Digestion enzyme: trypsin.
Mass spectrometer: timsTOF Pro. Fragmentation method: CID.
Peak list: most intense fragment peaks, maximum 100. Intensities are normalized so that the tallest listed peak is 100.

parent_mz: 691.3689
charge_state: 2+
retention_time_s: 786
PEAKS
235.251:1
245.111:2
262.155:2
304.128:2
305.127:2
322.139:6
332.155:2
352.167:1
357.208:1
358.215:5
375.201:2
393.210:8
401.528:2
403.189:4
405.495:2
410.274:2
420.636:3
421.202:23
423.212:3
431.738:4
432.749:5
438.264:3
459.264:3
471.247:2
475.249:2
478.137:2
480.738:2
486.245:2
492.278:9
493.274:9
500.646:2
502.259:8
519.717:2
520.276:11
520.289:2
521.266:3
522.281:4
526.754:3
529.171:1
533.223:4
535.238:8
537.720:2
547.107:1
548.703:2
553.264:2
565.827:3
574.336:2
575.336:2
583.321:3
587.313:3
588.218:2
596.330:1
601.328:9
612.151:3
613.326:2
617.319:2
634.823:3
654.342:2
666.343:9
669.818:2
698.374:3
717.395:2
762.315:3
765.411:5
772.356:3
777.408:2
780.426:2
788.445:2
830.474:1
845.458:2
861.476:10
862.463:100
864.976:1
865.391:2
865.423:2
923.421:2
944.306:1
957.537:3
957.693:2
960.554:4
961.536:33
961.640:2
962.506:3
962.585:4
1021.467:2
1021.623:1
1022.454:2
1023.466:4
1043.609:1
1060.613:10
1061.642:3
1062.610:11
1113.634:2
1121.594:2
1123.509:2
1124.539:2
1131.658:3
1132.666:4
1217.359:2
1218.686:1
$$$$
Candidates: {"YSAVVPVIQYN[Deamidated]K": 0.90, "YSAVVPVIQ[Deamidated]YNK": 0.05}
Formula: C65H100N14O19; Precursor error: -4.1 ppm; Intensity explained: 56%; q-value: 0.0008; Observed mass: 1380.723 Da; Order taken from the database: Y10-K12
Fragment matches for the first candidate: 553.264 = y4+, 666.343 = y5+, 765.411 = y6+, 862.463 = y7+, 431.738 = y7++, 961.536 = y8+, 1060.613 = y9+, 1131.658 = y10+, 1218.686 = y11+, 322.139 = b3+, 421.202 = b4+, 520.276 = b5+, 617.319 = b6+, 957.537 = b9+, 245.111 = y2-NH3+, 601.328 = y11-NH3++, 304.128 = b3-H2O+, 502.259 = b5-H2O+, 698.374 = b7-H2O+, 393.210 = a4+, 492.278 = a5+, 1132.666 = y10+ isotope